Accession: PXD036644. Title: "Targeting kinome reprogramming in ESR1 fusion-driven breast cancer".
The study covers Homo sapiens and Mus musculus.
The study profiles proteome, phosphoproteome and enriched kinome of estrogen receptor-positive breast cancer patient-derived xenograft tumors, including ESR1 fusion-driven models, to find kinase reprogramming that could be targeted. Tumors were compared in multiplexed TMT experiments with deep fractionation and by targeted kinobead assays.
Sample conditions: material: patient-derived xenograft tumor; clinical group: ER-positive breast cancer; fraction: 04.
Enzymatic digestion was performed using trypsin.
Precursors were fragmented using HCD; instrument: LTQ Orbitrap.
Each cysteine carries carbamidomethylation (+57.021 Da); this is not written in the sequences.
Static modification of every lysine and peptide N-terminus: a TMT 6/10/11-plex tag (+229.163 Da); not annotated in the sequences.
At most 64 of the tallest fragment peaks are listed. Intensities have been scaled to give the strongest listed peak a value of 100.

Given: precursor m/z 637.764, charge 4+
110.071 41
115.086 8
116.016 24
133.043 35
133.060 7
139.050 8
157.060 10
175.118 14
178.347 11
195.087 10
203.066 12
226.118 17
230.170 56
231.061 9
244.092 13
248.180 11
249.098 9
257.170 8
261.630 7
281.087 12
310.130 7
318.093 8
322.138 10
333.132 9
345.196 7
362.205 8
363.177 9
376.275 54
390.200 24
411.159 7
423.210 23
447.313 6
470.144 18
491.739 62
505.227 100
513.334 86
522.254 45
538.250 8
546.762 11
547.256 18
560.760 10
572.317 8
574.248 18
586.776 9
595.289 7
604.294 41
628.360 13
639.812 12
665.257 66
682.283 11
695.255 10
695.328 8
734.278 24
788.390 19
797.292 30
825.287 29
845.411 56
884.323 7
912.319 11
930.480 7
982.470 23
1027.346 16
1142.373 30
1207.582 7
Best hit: CDCCSDDQAPQHGCN[Deamidated]HK
Confidence in the match: firm
Modified residues: deamidation on N15
Intensity explained: 75%
Bond coverage: 15 of 16
Observed mass: 2547.027 Da
Explained peaks: 505.23 b2+, 513.33 y2+, 665.26 b3+, 491.74 y6++, 230.17 intact tag, 845.41 y5+, 376.28 y1+, 604.29 y8++, 110.07 immonium H, 133.04 immonium C(cam), 797.29 a4+, 1142.37 b7+, 825.29 b4+, 390.20 b1+, 982.47 y6+, 423.21 y5++, 788.39 y4+, 470.14 internal HGCN[Deamidated], 547.26 y7-NH3++, 226.12 internal PQ, 1027.35 b6+, 628.36 y3+, 244.09 internal DQ, 639.81 y9++, 203.07 internal SD, 912.32 b5+, 695.26 internal PQHGCN[Deamidated], 195.09 internal HG, 363.18 internal PQH, 231.06 internal DD, 695.33 y10-NH3++, 362.21 a1+, 318.09 internal SDD, 257.17 y2++, 1207.58 y8+, 884.32 a5+